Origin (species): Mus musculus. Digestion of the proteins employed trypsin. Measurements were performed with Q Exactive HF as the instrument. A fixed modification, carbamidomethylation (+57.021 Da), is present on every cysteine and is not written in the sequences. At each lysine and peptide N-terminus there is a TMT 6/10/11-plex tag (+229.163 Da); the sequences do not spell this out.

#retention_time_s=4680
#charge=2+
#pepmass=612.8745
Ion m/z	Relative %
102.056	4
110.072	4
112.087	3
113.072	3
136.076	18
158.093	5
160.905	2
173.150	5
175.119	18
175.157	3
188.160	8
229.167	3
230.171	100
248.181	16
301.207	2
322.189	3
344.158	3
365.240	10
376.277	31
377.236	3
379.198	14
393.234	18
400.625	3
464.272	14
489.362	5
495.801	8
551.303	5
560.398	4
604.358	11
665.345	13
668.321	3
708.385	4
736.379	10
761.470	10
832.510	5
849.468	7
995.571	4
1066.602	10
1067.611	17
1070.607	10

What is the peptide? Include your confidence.
YASNAIK (confidence 99%)

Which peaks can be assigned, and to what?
{"imm. Y": 136.076, "cleaved tag": 230.171, "ASNA internal": 344.158, "a1": 365.240, "y1": 376.277, "b1": 393.234, "b2": 464.272, "y2": 489.362, "b3": 551.303, "y3": 560.398, "prec-NH3++": 604.358, "b4": 665.345, "a5": 708.385, "b5": 736.379, "y5": 761.470, "y6": 832.510, "b6": 849.468}

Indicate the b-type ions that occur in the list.
b1, b2, b3, b4, b5 and b6.

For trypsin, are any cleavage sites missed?
No missed cleavages.

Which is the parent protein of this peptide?
Phospholipid-transporting ATPase IC (Atp8b1, Q148W0), residues 92 to 98.